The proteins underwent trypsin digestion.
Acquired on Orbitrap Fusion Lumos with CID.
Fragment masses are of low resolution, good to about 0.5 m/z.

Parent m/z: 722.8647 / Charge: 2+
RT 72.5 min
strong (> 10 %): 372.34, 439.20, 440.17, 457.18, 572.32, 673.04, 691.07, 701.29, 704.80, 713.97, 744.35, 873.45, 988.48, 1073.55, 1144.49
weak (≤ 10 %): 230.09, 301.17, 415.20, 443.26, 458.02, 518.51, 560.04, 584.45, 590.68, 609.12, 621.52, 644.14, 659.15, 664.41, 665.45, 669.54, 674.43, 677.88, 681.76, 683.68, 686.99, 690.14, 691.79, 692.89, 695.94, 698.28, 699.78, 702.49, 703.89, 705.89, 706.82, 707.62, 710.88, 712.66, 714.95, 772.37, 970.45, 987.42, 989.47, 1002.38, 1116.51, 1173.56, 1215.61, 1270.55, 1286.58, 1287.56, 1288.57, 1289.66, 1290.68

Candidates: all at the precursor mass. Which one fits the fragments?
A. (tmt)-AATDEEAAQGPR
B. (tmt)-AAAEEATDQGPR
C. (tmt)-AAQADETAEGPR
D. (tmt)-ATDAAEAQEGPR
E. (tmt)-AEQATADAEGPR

B fits best. In terms of matched b and y ions, the counts are 10 for A, 17 for B, 10 for C, 9 for D and 10 for E.

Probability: 0.99
Ions assigned: 301.17 b1+, 372.34 b2+, 415.20 a3+, 439.20 y4-H2O+, 443.26 b3+, 457.18 y4+, 458.02 y4+ isotope, 572.32 y5+ or b4+, 701.29 b5+, 713.97 parent-H2O++, 744.35 y7+, 772.37 b6+, 873.45 y8+ or b7+, 970.45 b8-H2O+, 988.48 b8+, 989.47 b8+ isotope, 1002.38 y9+, 1073.55 y10+, 1116.51 b9+, 1144.49 y11+, 1173.56 b10+, 1270.55 b11+